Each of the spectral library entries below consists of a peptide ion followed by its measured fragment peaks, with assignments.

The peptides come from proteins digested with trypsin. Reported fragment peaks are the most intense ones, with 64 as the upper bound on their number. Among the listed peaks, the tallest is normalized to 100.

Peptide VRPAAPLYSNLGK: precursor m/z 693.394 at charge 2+
(110.070;2)
(129.102;8) (y1-H2O+)
(130.089;3)
(136.079;5)
(147.115;8) (y1+)
(169.108;3)
(175.122;2)
(176.135;1)
(183.159;2)
(186.122;7)
(197.128;2)
(200.105;2)
(202.086;2)
(204.134;18) (y2+)
(213.135;1)
(214.128;2)
(215.124;1)
(217.070;1)
(228.134;3) (internal-NL)
(233.100;2)
(239.144;21)
(242.119;2)
(246.148;3)
(248.161;1)
(256.176;19) (b2+)
(285.184;1)
(301.139;3)
(306.167;3)
(317.218;19) (y3+)
(319.158;2)
(333.209;3)
(339.213;3)
(364.156;5)
(369.220;3)
(374.219;2)
(379.170;3)
(414.238;6) (y4-NH3+)
(424.247;6)
(431.265;7) (y4+)
(434.745;9)
(460.210;3)
(480.260;4)
(495.307;25) (b5+)
(509.285;1)
(518.291;13) (y5+)
(537.184;2)
(559.269;3)
(591.841;12) (b11++)
(684.881;16) (precursor-NH3++)
(705.438;29) (b7+)
(840.503;30)
(868.495;40) (b8+)
(891.485;39) (y8+)
(937.525;20) (b9-H2O+)
(955.533;26) (b9+)
(972.562;11)
(1041.571;18)
(1055.492;3)
(1069.580;100) (b10+)
(1130.631;56) (y11+)
(1154.661;70)
(1182.667;68) (b11+)
(1239.703;40) (b12+)
(1257.718;20)
ID confidence: 99%